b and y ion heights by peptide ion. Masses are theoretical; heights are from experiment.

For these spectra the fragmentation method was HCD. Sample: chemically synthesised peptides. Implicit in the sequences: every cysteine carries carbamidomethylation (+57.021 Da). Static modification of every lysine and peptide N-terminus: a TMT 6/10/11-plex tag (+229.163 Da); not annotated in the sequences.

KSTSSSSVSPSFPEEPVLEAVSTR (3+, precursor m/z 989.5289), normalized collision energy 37
1744.88 | 2 (y(16)+)
1657.84 | 11 (y(15)+)
1640.89 | 2 (b(12)+)
1560.79 | 7 (y(14)+)
1493.82 | 3 (b(11)+)
1473.76 | 6 (y(13)+)
1326.69 | 82 (y(12)+)
1309.74 | 22 (b(9)+)
1229.64 | 13 (y(11)+)
1222.70 | 17 (b(8)+)
1123.64 | 24 (b(7)+)
1100.59 | 21 (y(10)+)
1036.60 | 8 (b(6)+)
971.55 | 90 (y(9)+)
949.57 | 5 (b(5)+)
874.50 | 8 (y(8)+)
869.47 | 2 (b(13)++)
862.54 | 6 (b(4)+)
820.95 | 6 (b(12)++)
775.43 | 17 (y(7)+)
747.41 | 23 (b(11)++)
737.38 | 3 (y(13)++)
703.90 | 4 (b(10)++)
674.46 | 3 (b(2)+)
663.85 | 6 (y(12)++)
662.35 | 13 (y(6)+)
655.37 | 94 (b(9)++)
611.86 | 56 (b(8)++)
587.43 | 14 (b(1)+)
562.32 | 100 (b(7)++)
533.30 | 26 (y(5)+)
518.81 | 29 (b(6)++)
486.28 | 3 (y(9)++)
475.29 | 9 (b(5)++)
462.27 | 6 (y(4)+)
431.77 | 4 (b(4)++)
388.26 | 3 (b(3)++)
363.20 | 9 (y(3)+)
337.73 | 1 (b(2)++)
294.22 | 1 (b(1)++)
276.17 | 3 (y(2)+)
175.12 | 11 (y(1)+)

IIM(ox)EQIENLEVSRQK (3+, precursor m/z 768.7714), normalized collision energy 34
1929.03 | 8 (b(14)+)
1444.83 | 14 (y(10)+)
1331.75 | 30 (y(9)+)
1202.71 | 16 (y(8)+)
981.53 | 11 (y(14)++)
975.58 | 14 (y(6)+)
860.47 | 19 (b(5)+)
851.47 | 19 (y(12)++)
732.42 | 11 (b(4)+)
722.92 | 11 (y(10)++)
666.38 | 8 (y(9)++)
603.37 | 11 (b(3)+)
601.86 | 27 (y(8)++)
544.83 | 8 (y(7)++)
504.33 | 32 (y(2)+)
456.34 | 43 (b(2)+)
423.77 | 22 (y(5)++)
376.28 | 78 (y(1)+)
343.25 | 100 (b(1)+)

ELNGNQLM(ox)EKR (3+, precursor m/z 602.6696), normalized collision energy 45
998.55 | 11 (b(7)+)
885.46 | 38 (b(6)+)
757.40 | 68 (b(5)+)
661.42 | 7 (y(3)+)
643.36 | 47 (b(4)+)
586.34 | 50 (b(3)+)
532.38 | 15 (y(2)+)
472.30 | 52 (b(2)+)
359.21 | 100 (b(1)+)
331.21 | 51 (y(3)++)
266.69 | 36 (y(2)++)
175.12 | 67 (y(1)+)

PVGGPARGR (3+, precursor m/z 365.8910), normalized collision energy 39
769.44 | 5 (y(8)+)
670.37 | 7 (y(7)+)
613.35 | 5 (y(6)+)
540.33 | 11 (b(4)+)
483.31 | 9 (b(3)+)
426.29 | 5 (b(2)+)
385.23 | 3 (y(8)++)
335.69 | 3 (y(7)++)
307.18 | 3 (y(6)++)
278.67 | 3 (y(5)++)
232.14 | 14 (y(2)+)
230.14 | 6 (y(4)++)
175.12 | 100 (y(1)+)

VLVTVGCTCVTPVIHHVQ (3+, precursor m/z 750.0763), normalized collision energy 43
1219.64 | 2 (b(9)+)
1059.61 | 2 (b(8)+)
1029.58 | 2 (y(9)+)
958.56 | 7 (b(7)+)
829.47 | 14 (y(7)+)
798.53 | 40 (b(6)+)
741.51 | 27 (b(5)+)
732.42 | 4 (y(6)+)
642.44 | 100 (b(4)+)
633.35 | 9 (y(5)+)
541.39 | 72 (b(3)+)
520.26 | 24 (y(4)+)
465.76 | 1 (y(8)++)
442.32 | 58 (b(2)+)
415.24 | 5 (y(7)++)
383.20 | 40 (y(3)+)
329.24 | 40 (b(1)+)
246.14 | 6 (y(2)+)
147.08 | 7 (y(1)+)

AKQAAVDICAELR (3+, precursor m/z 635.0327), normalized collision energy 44
1245.63 | 3 (y(11)+)
1142.69 | 3 (b(7)+)
1117.57 | 4 (y(10)+)
1046.53 | 3 (y(9)+)
975.49 | 4 (y(8)+)
876.42 | 8 (y(7)+)
801.95 | 3 (y(12)++)
761.40 | 34 (y(6)+)
708.41 | 5 (b(9)++)
648.31 | 8 (y(5)+)
628.39 | 15 (b(8)++)
571.85 | 100 (b(7)++)
514.34 | 14 (b(6)++)
488.28 | 7 (y(4)+)
464.80 | 30 (b(5)++)
429.28 | 34 (b(4)++)
417.25 | 4 (y(3)+)
393.77 | 19 (b(3)++)
329.74 | 6 (b(2)++)
301.21 | 12 (b(1)+)
288.20 | 51 (y(2)+)
175.12 | 73 (y(1)+)

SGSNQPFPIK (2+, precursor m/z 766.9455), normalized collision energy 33
1216.69 | 4 (y(9)+)
1159.67 | 1 (y(8)+)
1157.62 | 12 (b(9)+)
1072.64 | 2 (y(7)+)
1044.53 | 1 (b(8)+)
958.59 | 2 (y(6)+)
947.48 | 32 (b(7)+)
830.53 | 65 (y(5)+)
800.41 | 7 (b(6)+)
733.48 | 11 (y(4)+)
703.36 | 78 (b(5)+)
586.41 | 100 (y(3)+)
575.30 | 25 (b(4)+)
489.36 | 5 (y(2)+)
461.26 | 11 (b(3)+)
376.28 | 69 (y(1)+)
374.22 | 8 (b(2)+)
317.20 | 14 (b(1)+)

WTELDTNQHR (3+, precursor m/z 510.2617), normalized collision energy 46
883.44 | 2 (y(7)+)
874.45 | 18 (b(5)+)
770.35 | 18 (y(6)+)
759.42 | 7 (b(4)+)
655.33 | 26 (y(5)+)
646.34 | 90 (b(3)+)
554.28 | 26 (y(4)+)
517.30 | 78 (b(2)+)
440.24 | 22 (y(3)+)
416.25 | 77 (b(1)+)
312.18 | 33 (y(2)+)
277.64 | 2 (y(4)++)
175.12 | 100 (y(1)+)
156.59 | 4 (y(2)++)

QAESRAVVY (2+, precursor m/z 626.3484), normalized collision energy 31
971.55 | 14 (b(7)+)
894.47 | 69 (y(8)+)
823.43 | 17 (y(7)+)
694.39 | 86 (y(6)+)
645.34 | 11 (b(4)+)
607.36 | 6 (y(5)+)
558.31 | 73 (b(3)+)
535.81 | 100 (b(8)++)
486.28 | 72 (b(7)++)
436.74 | 20 (b(6)++)
429.27 | 13 (b(2)+)
401.22 | 36 (b(5)++)
358.23 | 30 (b(1)+)
281.15 | 19 (y(2)+)
182.08 | 23 (y(1)+)

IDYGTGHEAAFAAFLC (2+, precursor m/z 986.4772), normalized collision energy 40
1244.61 | 2 (b(10)+)
1173.57 | 3 (b(9)+)
1102.54 | 4 (b(8)+)
973.49 | 7 (b(7)+)
836.44 | 46 (b(6)+)
779.41 | 10 (b(5)+)
731.86 | 2 (b(12)++)
696.34 | 5 (b(11)++)
678.37 | 6 (b(4)+)
622.81 | 45 (b(10)++)
621.34 | 4 (b(3)+)
587.29 | 76 (b(9)++)
551.77 | 100 (b(8)++)
458.28 | 19 (b(2)+)
343.25 | 5 (b(1)+)
292.13 | 6 (y(2)+)
179.05 | 15 (y(1)+)

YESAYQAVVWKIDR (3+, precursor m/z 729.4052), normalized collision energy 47
1215.74 | 5 (y(8)+)
1141.57 | 4 (b(8)+)
1045.64 | 9 (y(6)+)
1042.50 | 11 (b(7)+)
971.47 | 21 (b(6)+)
946.57 | 6 (y(5)+)
843.41 | 36 (b(5)+)
789.45 | 5 (y(11)++)
760.49 | 4 (y(4)+)
680.35 | 100 (b(4)+)
609.31 | 58 (b(3)+)
522.28 | 45 (b(2)+)
403.23 | 8 (y(3)+)
393.23 | 29 (b(1)+)
290.15 | 9 (y(2)+)
175.12 | 96 (y(1)+)

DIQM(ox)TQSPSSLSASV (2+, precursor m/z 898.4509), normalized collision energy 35
1320.63 | 6 (b(10)+)
1233.60 | 8 (b(9)+)
1049.51 | 100 (b(7)+)
962.48 | 74 (y(10)+)
834.42 | 41 (b(5)+)
747.39 | 6 (y(8)+)
733.38 | 45 (b(4)+)
586.34 | 63 (b(3)+)
458.28 | 25 (b(2)+)
363.19 | 2 (y(4)+)
345.20 | 17 (b(1)+)
276.16 | 4 (y(3)+)
205.12 | 35 (y(2)+)
118.09 | 4 (y(1)+)

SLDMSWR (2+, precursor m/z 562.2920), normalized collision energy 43
807.38 | 4 (y(6)+)
763.39 | 22 (b(5)+)
694.30 | 6 (y(5)+)
676.35 | 26 (b(4)+)
579.27 | 62 (y(4)+)
545.31 | 100 (b(3)+)
448.23 | 5 (y(3)+)
430.29 | 13 (b(2)+)
361.20 | 8 (y(2)+)
317.20 | 21 (b(1)+)
175.12 | 52 (y(1)+)

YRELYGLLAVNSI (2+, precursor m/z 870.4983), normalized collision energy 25
1407.82 | 12 (b(10)+)
1308.75 | 9 (b(9)+)
1237.71 | 12 (b(8)+)
1124.63 | 5 (b(7)+)
954.52 | 5 (b(5)+)
949.54 | 3 (y(9)+)
804.95 | 83 (b(12)++)
791.46 | 8 (b(4)+)
786.47 | 3 (y(8)+)
761.43 | 88 (b(11)++)
704.41 | 100 (b(10)++)
678.38 | 3 (b(3)+)
654.88 | 56 (b(9)++)
619.36 | 20 (b(8)++)
616.37 | 4 (y(6)+)
562.82 | 4 (b(7)++)
503.28 | 7 (y(5)+)
432.25 | 5 (y(4)+)
333.18 | 19 (y(3)+)
219.13 | 10 (y(2)+)
132.10 | 1 (y(1)+)